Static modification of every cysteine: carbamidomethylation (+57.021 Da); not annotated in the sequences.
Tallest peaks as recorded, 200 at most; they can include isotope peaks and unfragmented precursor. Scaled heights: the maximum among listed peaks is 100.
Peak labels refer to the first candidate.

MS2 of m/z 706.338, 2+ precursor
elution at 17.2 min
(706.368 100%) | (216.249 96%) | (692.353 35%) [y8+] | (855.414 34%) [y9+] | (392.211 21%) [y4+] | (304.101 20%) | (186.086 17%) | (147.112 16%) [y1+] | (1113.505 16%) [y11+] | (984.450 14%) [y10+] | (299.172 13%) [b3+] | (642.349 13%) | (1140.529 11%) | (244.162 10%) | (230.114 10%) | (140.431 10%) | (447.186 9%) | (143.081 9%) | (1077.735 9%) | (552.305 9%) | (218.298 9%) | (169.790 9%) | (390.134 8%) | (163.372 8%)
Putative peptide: IGQEEYGSGVGSTK
How sure: 90%
Calculated mass: 1410.6627 Da; Bond coverage: 6 of 13; Neutral mass: 1410.661 Da

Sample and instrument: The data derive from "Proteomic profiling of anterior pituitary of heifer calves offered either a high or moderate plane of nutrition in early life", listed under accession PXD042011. Sample organism: Bos taurus. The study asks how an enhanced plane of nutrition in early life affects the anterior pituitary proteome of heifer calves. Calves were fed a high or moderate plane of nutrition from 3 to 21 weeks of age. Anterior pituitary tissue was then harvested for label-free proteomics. Sample conditions: material: anterior pituitary; time: 21 weeks of age. The digesting enzyme was trypsin. Fragmentation: HCD; instrument: Q Exactive HF.